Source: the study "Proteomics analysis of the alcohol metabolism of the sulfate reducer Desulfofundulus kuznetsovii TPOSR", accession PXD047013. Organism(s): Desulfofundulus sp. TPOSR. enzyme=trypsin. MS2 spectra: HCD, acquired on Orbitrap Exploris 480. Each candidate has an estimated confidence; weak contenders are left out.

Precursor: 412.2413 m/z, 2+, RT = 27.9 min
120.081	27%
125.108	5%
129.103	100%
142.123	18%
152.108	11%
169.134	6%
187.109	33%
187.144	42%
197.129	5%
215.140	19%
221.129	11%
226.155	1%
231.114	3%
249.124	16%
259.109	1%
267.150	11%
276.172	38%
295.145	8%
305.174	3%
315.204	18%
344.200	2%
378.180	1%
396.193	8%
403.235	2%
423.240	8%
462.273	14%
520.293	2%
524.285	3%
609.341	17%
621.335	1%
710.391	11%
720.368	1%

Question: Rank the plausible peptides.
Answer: LTFFKPA
Estimated confidence: confident, 99%
Also possible: none found

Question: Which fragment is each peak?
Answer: 187.14 -> a(2), 276.17 -> FK internal, 187.11 -> y(2), 120.08 -> imm. F, 215.14 -> b(2), 315.20 -> y(3), 609.34 -> y(5), 249.12 -> TF internal, 462.27 -> y(4), 710.39 -> y(6), 267.15 -> FF-CO internal, 221.13 -> TF-CO internal, 295.15 -> FF internal, 396.19 -> TFF internal, 423.24 -> FFK internal, 197.13 -> b(2)-H2O, 305.17 -> y(5)²⁺, 524.29 -> TFFK internal, 231.11 -> TF-H2O internal, 344.20 -> b(3)-H2O, 520.29 -> FFKP internal, 403.24 -> precursor-H2O²⁺, 226.16 -> KP internal, 378.18 -> TFF-H2O internal

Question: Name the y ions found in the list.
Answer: y2, y3, y4, y5 and y6.

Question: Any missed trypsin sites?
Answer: Zero missed sites.